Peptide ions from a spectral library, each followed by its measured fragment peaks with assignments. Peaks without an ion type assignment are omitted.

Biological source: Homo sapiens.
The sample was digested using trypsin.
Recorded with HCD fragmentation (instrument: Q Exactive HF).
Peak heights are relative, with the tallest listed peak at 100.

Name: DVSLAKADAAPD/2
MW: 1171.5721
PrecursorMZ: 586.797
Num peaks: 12
187.108 27 a_2
213.087 3 y_2-18
215.103 10 b_2
231.098 100 y_2
284.124 9 b_3-18
302.135 7 b_3
329.146 5 internal-ADAA
397.211 7 b_4-18
758.364 4 y_8
800.415 4 b_8
871.453 4 b_9
942.493 5 b_10
ID confidence: almost certain, 99%

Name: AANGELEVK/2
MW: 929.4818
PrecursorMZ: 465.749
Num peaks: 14
129.102 100 y_1-18
130.086 27 y_1-17
143.082 38 b_2
147.113 31 y_1
228.171 9 y_2-18
246.181 32 y_2
301.115 15 internal-NGE
357.214 13 y_3-18
375.224 7 y_3
429.199 9 internal-GELE
488.308 16 y_4
674.372 23 y_6
771.390 9 y_7-17
788.415 23 y_7
ID confidence: almost certain, 99%

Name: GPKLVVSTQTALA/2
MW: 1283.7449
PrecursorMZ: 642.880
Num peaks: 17
127.087 14 a_2
155.082 21 b_2
185.129 29 y_2-18
203.139 100 y_2
283.178 27 b_3
378.250 11 b_4-18
396.262 24 b_4
467.334 14 a_5
495.330 66 b_5
497.291 39 b_10-18^2
594.398 87 b_6
681.432 34 b_7
782.479 27 b_8
910.536 21 b_9
993.576 14 b_10-18
1064.611 21 b_11-18
1082.618 60 b_11
ID confidence: almost certain, 99%

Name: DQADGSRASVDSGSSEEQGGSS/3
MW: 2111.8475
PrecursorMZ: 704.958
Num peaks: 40
145.061 16 internal-GS
175.071 34 y_2-18
184.072 6 internal-GGS-18
186.087 9 internal-QG
187.072 4 internal-AD
189.087 4 internal-SE-28
193.082 38 y_2
199.071 10 internal-SE-18
202.082 16 internal-GGS
216.098 10 a_2
217.082 13 internal-SE
226.083 20 b_2-18
227.066 27 b_2-17
232.093 12 y_3-18
240.098 16 internal-EQ-18
241.082 9 internal-EE-18
243.109 5 internal-QGG
244.093 100 b_2
258.109 9 internal-EQ
259.093 6 internal-EE
289.115 28 y_4-18
297.120 7 b_3-18
298.103 7 b_3-17
307.125 4 y_4
315.130 17 b_3
330.141 4 internal-QGGS
346.124 7 internal-SEE
417.173 9 y_5-18
430.156 7 b_4
435.184 8 y_5
730.310 6 b_7
888.386 9 b_9
959.455 6 a_10
970.426 5 b_10-17
987.450 17 b_10
1102.475 18 b_11
1189.509 6 b_12
1246.528 7 b_13
1333.567 5 b_14
1678.690 4 b_17
ID confidence: almost certain, 99%